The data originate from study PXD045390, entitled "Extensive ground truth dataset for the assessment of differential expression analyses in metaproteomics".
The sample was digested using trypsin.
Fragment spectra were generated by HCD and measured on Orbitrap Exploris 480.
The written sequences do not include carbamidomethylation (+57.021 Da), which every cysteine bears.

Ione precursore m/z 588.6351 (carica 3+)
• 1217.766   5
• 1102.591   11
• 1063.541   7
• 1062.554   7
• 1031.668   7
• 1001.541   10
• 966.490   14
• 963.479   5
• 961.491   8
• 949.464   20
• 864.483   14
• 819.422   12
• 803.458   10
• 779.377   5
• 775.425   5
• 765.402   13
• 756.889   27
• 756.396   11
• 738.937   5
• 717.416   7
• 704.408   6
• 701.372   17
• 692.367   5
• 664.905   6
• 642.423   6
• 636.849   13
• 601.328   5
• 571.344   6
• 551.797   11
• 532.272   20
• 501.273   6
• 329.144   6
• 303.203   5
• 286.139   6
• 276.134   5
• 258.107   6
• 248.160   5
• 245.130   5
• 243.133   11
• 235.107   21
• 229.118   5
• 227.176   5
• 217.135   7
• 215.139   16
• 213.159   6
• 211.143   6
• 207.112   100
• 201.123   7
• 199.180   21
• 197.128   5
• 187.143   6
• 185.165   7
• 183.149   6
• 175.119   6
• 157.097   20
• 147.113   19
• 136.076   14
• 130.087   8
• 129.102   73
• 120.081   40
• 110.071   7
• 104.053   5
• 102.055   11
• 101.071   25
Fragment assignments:
101.071	Imm-Q
102.055	Imm-E
110.071	Imm-H
120.081	Imm-F
129.102	y(1)-H2O
130.087	y(1)-NH3
147.113	y(1)
157.097	internal GV
187.143	internal TL-CO
197.128	internal TL-H2O
201.123	internal VT
207.112	a(2)
215.139	internal TL
235.107	b(2)
258.107	internal QE
276.134	internal FQ
303.203	y(3)
329.144	internal QEA
501.273	y(9)++
551.797	y(10)++
571.344	y(6)-NH3
601.328	y(11)++
636.849	y(12)++
692.367	y(13)-H2O++
701.372	y(13)++
717.416	y(7)
756.396	y(14)-H2O++
756.889	y(14)-NH3++
765.402	y(14)++
864.483	y(8)
1001.541	y(9)
1102.591	y(10)
ID: SFQEAVTHFETLAGVK
Estimated probability: 99%
Not ruled out: none found
Modifications: none
Monoisotopic mass: 1762.8890 Da
Share of listed intensity explained: 67%
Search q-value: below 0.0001